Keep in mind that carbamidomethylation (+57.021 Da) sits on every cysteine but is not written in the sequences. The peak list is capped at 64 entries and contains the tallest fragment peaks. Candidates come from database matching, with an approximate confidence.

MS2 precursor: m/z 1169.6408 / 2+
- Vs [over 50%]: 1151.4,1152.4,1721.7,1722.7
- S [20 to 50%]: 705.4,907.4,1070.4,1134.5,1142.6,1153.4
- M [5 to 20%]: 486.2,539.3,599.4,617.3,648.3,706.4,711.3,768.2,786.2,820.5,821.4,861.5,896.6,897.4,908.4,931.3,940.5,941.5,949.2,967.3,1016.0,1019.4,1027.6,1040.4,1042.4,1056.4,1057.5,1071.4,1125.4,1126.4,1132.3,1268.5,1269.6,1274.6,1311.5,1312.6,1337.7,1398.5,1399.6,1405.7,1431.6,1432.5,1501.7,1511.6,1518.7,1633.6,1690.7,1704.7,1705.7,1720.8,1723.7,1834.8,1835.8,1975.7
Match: TAAFLLPILSQIYSDGPGEALR[Label:13C(6)] (confidence 90%)
Formula: C101[13C]6H170N26O32
Calculated monoisotopic mass: 2337.2676 Da
Error: -0.2 ppm
Intensity explained: 48%
Protein's organism: Homo sapiens
Residues whose order the peaks leave open: T1-L5, P7-I8, Q11-I12, P17-R22
Annotated peaks: 648.3 [y6] | 705.4 [y7] | 820.5 [y8] | 907.4 [y9] | 1070.4 [y10] | 1311.5 [y12] | 1398.5 [y13] | 1511.6 [y14] | 1721.7 [y16] | 861.5 [y16^2+] | 1834.8 [y17] | 617.3 [b6] | 940.5 [b9] | 1027.6 [b10] | 1268.5 [b12] | 1431.6 [b13] | 1518.7 [b14] | 1633.6 [b15] | 1690.7 [b16] | 486.2 [b5-H2O] | 599.4 [b6-H2O] | 1501.7 [b14-NH3] | 706.4 [y7 iso1] | 821.4 [y8 iso1] | 908.4 [y9 iso1] | 1071.4 [y10 iso1] | 1269.6 [b12 iso1] | 1312.6 [y12 iso1] | 1399.6 [y13 iso1] | 1432.5 [b13 iso1] | 1722.7 [y16 iso1] | 1835.8 [y17 iso1]

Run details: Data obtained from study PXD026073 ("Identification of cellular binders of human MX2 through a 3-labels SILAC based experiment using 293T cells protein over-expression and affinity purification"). The sample was prepared from Homo sapiens. Conditions of this sample: strain: 293T; material: cell lysate; extract: streptavidin affinity purification. The protease used was trypsin. Tandem mass spectra were obtained on LTQ Orbitrap Velos. Expect fragment mass errors of up to 0.5 m/z.